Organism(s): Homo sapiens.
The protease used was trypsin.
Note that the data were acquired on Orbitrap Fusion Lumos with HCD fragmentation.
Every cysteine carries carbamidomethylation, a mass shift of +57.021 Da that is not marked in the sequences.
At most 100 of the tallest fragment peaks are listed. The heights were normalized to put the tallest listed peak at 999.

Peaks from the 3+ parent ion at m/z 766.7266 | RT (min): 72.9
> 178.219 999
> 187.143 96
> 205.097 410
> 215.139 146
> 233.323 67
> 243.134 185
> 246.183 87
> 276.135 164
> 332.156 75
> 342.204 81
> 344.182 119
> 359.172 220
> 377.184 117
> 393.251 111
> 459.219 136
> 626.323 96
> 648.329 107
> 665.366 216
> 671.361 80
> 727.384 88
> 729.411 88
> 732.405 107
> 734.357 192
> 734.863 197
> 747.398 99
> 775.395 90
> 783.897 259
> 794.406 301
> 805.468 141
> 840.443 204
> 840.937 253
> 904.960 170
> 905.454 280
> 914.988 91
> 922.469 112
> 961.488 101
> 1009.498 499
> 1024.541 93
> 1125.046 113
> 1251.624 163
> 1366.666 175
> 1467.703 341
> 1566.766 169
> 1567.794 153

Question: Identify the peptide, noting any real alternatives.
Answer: FGATLEIVTDK[+114.0429]SQEGSQFVK (99%)

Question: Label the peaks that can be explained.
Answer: 187.14 (int. TL-CO), 205.10 (b2), 215.14 (int. TL), 243.13 (int. LE), 246.18 (y2), 276.14 (b3), 342.20 (int. EIV), 344.18 (int. TLE), 359.17 (b4-H2O), 377.18 (b4), 393.25 (y3), 459.22 (int. TDK[+114.0429]), 626.32 (y10++), 648.33 (y6-NH3), 665.37 (y6), 732.41 (b7), 734.36 (y12++), 734.86 (y12++ iso1), 783.90 (y13++), 794.41 (y7), 840.44 (y14++), 840.94 (y14++ iso1), 904.96 (y15++), 905.45 (y8-NH3), 922.47 (y8), 961.49 (y16++), 1009.50 (y9), 1251.62 (y10), 1366.67 (y11), 1467.70 (y12), 1566.77 (y13)